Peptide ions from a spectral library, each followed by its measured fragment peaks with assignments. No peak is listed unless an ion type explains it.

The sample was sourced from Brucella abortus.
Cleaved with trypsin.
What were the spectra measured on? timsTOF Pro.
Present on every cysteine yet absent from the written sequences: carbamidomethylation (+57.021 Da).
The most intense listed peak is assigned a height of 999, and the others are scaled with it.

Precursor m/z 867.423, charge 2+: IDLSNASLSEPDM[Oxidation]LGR
232.142 102 y2
386.205 51 internal LSNA
492.264 53 y4
526.247 94 b5-NH3
596.312 112 b6-H2O
607.294 61 y5
683.334 71 b7-H2O
684.321 178 b7-NH3
701.350 69 b7
704.340 874 y6
753.368 76 y14 2+
769.387 96 y7-CH4SO
786.439 76 a8
796.412 196 b8-H2O
814.421 37 b8
815.361 114 y7-H2O
833.377 922 y7
883.441 229 b9-H2O
920.413 394 y8
1033.491 202 y9
1056.529 47 y10-CH4SO
1103.508 37 y10-NH3
1120.536 127 y10
1191.563 104 y11
1305.607 84 y12
1392.641 51 y13
1733.841 999 p
Certainty: confident, 99%